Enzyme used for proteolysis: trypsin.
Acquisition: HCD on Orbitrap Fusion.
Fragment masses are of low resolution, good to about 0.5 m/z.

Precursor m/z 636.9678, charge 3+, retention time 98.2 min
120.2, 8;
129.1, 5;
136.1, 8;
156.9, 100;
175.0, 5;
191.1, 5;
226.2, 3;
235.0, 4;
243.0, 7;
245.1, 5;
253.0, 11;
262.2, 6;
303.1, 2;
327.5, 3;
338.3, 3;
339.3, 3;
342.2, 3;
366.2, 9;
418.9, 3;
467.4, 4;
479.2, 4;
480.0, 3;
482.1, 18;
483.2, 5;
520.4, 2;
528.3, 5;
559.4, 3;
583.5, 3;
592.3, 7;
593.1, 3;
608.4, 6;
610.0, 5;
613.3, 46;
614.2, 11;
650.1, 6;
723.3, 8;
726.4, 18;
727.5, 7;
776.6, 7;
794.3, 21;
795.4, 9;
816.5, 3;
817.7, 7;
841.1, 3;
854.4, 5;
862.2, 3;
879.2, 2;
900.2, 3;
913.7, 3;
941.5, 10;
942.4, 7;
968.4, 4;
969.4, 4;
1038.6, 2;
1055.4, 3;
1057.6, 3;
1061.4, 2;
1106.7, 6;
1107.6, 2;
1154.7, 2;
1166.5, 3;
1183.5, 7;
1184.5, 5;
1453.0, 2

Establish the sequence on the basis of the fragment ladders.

Precursor record: m/z 636.9678 | charge 3+ | neutral mass 1907.882 Da.

With water plus a proton (19.018) as the starting point, the y ladder from the C-terminus reads:
y1 175.0: +156.0 = R
y2 262.2: +87.2 = S
y4 482.1: +219.9 = maybe G + Y; order not shown
y5 613.3: +131.2 = M
y6 726.4: +113.1 = L/I
y7 854.4: +128.0 = K/Q
y8 968.4: +114.0 = N
Remaining mass between the last y ion and MH+: 940.5 = a gap of unknown composition

Here is the b series, read from the N-terminus and starting from a proton (1.007):
b2 253.0: +252.0 = maybe D + H; order not shown
b3 366.2: +113.2 = L/I
b4 479.2: +113.0 = L/I
b5 608.4: +129.2 = E
b6 723.3: +114.9 = D
b7 794.3: +71.0 = A
b8 941.5: +147.2 = F
b9 1055.4: +113.9 = N
b10 1183.5: +128.1 = K/Q

That gives [252.0 Da]LLEDAFN(K/Q)LM[219.9 Da]SR; these steps do not settle the rest. Mass does not tell L from I, so L stands for either.

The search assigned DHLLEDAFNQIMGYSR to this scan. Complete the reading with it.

- DH: calculated 252.086, observed 252.0
- GY: calculated 220.085, observed 219.9
Peptide mass: 1907.884 Da (calculated).

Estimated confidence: very strong
Matched peaks: {"y1-H2O": 156.9, "y5": 613.3, "b7": 794.3, "y4": 482.1, "y6": 726.4, "y5 iso1": 614.2, "b2": 253.0, "b8": 941.5, "b3": 366.2, "b7 iso1": 795.4, "b6": 723.3, "immonium F": 120.2, "immonium Y": 136.1, "b10 2+": 592.3, "b10": 1183.5, "y6 iso1": 727.5, "b8 iso1": 942.4, "y2": 262.2, "b5": 608.4, "y2-NH3": 245.1, "y7": 854.4, "y1": 175.0, "b9 2+": 528.3, "b10 iso1": 1184.5, "y4 iso1": 483.2, "y8": 968.4, "b2-H2O": 235.0, "b4": 479.2, "b10-NH3": 1166.5, "b9": 1055.4}